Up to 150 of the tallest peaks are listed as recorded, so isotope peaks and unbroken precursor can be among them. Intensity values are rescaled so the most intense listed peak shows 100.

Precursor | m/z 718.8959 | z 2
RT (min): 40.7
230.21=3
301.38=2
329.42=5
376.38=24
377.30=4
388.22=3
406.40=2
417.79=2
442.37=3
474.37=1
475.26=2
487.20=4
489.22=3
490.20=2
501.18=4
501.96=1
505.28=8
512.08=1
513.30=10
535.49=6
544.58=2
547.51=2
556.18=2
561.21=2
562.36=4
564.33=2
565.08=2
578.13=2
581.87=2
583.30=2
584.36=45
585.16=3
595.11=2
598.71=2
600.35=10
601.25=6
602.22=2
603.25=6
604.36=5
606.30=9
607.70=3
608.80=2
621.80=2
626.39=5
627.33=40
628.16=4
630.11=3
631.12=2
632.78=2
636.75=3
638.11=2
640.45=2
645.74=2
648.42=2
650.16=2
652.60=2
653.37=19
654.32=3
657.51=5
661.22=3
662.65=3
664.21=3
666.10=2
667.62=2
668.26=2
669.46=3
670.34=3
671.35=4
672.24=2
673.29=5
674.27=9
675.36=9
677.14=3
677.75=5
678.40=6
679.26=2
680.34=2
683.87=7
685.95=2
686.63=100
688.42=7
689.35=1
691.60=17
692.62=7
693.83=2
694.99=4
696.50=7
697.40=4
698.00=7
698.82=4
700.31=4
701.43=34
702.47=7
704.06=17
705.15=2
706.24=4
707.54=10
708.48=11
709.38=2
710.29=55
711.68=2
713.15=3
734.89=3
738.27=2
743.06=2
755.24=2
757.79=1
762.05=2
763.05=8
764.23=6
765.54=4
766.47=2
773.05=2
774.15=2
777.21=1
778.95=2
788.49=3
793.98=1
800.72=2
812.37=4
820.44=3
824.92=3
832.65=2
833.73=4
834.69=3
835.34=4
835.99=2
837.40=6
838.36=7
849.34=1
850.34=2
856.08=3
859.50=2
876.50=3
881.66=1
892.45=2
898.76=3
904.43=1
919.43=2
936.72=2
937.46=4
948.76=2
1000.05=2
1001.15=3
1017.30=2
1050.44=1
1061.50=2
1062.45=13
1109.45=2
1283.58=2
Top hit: [+42.0106]-SEEIVYANLK[+229.1629] (0.99)
Modifications: acetylation on the N-terminus and a TMT 6/10/11-plex tag on K10 | Elemental formula: C62[13C]4H106N13[15N]O21 | Precursor mass error: +0.8 ppm | Intensity explained: 9%
Peak identities: 376.38: y1, 377.30: y1 isotope, 388.22: b3, 489.22: y2, 501.18: b4, 600.35: b5, 603.25: y3, 674.27: y4, 820.44: y5-NH3, 837.40: y5, 1061.50: b9

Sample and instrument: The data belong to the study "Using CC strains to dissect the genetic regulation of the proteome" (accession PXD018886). Biological source: Mus musculus. The digestion used trypsin. Peptides were fragmented with CID and the spectra were recorded on Orbitrap Fusion Lumos. MS2 resolution: low (0.5 m/z tolerance).